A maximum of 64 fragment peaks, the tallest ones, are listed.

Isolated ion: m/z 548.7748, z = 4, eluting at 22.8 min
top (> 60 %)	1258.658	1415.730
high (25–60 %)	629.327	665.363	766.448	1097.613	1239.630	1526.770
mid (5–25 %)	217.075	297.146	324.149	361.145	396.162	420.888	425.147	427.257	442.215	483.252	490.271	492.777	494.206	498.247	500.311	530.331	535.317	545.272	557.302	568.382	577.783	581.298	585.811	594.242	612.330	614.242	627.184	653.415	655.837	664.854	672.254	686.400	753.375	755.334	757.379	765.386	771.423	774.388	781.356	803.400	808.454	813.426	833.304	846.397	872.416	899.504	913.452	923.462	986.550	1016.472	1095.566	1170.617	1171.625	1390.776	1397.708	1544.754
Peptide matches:
1. FSGVASVESASGEAFHVGKTPK, probability 0.90
Calculated mass: 2191.0909 Da | Error: -9.5 ppm | Matched intensity: 34% | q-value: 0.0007 | Observed mass: 2191.070 Da | Termini: one end was not made by the enzyme
Ion assignments: 492.777 = y9++, 530.331 = y5, 557.302 = y10++, 585.811 = y11++, 629.327 = y12++, 655.837 = y13-H2O++, 664.854 = y13++, 766.448 = y7, 846.397 = b9-H2O, 1170.617 = y11, 1239.630 = y12-H2O, 1397.708 = y14-H2O, 1415.730 = y14, 1544.754 = y15

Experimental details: The sample was sourced from Sus scrofa domesticus. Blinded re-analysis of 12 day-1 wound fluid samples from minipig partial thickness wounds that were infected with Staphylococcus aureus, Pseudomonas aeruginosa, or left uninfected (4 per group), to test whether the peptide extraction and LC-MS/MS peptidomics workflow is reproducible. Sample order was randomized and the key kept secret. Sample details: material: wound fluid from dressing; time: 24 hours post infection (day 1); extract: endogenous peptides (30 kDa filtrate). The digest was prepared with trypsin. Instrument: timsTOF HT.